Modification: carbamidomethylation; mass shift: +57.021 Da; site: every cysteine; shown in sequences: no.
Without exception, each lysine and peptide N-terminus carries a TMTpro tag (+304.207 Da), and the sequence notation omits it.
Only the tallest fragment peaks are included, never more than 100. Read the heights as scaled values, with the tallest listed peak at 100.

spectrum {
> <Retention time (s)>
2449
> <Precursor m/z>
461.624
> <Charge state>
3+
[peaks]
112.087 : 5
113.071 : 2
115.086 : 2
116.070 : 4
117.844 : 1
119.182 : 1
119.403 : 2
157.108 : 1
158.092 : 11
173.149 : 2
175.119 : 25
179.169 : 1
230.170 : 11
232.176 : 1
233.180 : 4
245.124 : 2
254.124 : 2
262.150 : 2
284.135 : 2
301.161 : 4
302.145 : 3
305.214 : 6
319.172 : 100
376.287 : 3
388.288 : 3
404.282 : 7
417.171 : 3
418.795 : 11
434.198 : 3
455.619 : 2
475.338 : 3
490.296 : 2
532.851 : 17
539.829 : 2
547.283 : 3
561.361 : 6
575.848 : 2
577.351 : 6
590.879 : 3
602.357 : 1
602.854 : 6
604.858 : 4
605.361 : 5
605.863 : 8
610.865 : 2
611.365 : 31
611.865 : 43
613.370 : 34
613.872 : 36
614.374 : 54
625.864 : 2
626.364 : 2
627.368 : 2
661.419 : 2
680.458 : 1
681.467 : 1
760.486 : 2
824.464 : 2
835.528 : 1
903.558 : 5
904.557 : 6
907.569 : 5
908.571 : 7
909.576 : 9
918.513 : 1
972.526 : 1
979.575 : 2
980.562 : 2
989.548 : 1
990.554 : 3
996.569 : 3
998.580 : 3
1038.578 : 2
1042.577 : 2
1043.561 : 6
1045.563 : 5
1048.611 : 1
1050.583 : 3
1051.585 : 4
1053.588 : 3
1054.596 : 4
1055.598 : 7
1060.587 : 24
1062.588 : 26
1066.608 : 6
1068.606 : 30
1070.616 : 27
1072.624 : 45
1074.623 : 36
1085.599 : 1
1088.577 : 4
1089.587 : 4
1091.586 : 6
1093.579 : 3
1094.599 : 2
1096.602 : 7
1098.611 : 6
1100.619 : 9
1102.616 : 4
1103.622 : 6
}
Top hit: VKLDGSR (confident)
PTMs: only the fixed ones
Formula: C48[13C]14H109N13[15N]4O17
Cleavages seen: 6 of 6
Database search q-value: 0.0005
Protein: Small ribosomal subunit protein eS7 (RPS7, P62081)
Protein positions: 146-152
Order not fixed by the main ion series: none
Explained peaks:
ion	m/z
immonium R-NH3	112.087
y1-H2O	157.108
y1-NH3	158.092
y1	175.119
y2-NH3	245.124
y2	262.150
y3-H2O	301.161
y3-NH3	302.145
intact tag	305.214
y3	319.172
a1	376.287
b1	404.282
y4-NH3	417.171
b2++	418.795
y4	434.198
prec-H2O+++	455.619
b3++	475.338
y6++	490.296
b4++	532.851
y5	547.283
b5++	561.361
internal-KLD	661.419
y6	979.575

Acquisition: The sample was sourced from Homo sapiens. The digestion used trypsin. Instrument: Orbitrap Exploris 480; fragmentation: HCD.